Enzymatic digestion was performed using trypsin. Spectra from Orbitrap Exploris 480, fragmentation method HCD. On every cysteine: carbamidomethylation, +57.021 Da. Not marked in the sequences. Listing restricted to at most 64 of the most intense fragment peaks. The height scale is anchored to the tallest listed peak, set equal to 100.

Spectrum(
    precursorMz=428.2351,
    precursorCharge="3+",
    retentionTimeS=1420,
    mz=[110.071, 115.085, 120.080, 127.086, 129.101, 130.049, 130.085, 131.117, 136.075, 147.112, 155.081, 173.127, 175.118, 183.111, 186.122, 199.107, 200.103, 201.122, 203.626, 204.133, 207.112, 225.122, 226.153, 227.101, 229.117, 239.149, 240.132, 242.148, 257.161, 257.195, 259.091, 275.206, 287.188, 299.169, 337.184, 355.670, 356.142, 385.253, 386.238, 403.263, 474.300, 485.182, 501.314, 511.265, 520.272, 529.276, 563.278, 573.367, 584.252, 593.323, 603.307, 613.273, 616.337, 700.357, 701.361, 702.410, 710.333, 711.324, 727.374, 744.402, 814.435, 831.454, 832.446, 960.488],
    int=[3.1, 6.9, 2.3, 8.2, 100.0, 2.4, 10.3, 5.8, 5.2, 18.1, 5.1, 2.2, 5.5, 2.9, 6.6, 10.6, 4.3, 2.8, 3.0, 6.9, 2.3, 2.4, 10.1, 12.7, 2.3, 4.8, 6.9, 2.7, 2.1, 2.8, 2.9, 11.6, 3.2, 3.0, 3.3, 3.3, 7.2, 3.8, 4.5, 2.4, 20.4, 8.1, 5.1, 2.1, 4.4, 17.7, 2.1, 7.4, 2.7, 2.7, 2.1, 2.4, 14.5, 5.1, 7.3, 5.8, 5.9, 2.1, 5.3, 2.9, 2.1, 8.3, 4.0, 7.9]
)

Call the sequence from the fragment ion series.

The precursor has m/z 428.2351 and charge 3+, which gives a neutral mass of 1281.683 Da.

For the y series, read from the C-terminus and start from water plus a proton (19.018):
y1 147.112: +128.094 = K
y2 275.206: +128.094 = K
y3 403.263: +128.057 = Q
y4 474.300: +71.037 = A
y5 573.367: +99.067 = V
y6 702.410: +129.043 = E
y7 831.454: +129.044 = E
y8 960.488: +129.034 = E
Last y ion to MH+: 322.20 = residues not identified by this step

b series | from N-terminus | start H+ (1.007):
b2 226.153: +225.146 = tentatively K + P, order unknown
b ion 710.333: +484.180 = residues not identified by this step

From b 226.153, y 960.488 and the neutral mass: 97.06 = P

So far the sequence reads {225.146}PEEEVAQKK, with masses in place of the unread parts.

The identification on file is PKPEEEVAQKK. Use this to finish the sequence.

The gap of 225.146 is PK, calculated 225.148.
Whole peptide: calculated 1281.693 Da, measured 1281.683.

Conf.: 99%
Fragment annotation: y1-H2O at 129.101 | y4 at 474.300 | y1 at 147.112 | y9++ at 529.276 | y2 at 275.206 | y1-NH3 at 130.085 | b2 at 226.153 | y7 at 831.454 | PEEE internal at 485.182 | y8 at 960.488 | y5 at 573.367 | PEE internal at 356.142 | b6 at 710.333 | y6 at 702.410 | y3-NH3 at 386.238 | y9-H2O++ at 520.272 | y3-H2O at 385.253 | b6++ at 355.670 | y5++ at 287.188 | VAQ internal at 299.169 | y2-H2O at 257.195 | PEEEV internal at 584.252 | y10++ at 593.323 | y3 at 403.263 | b5-H2O at 563.278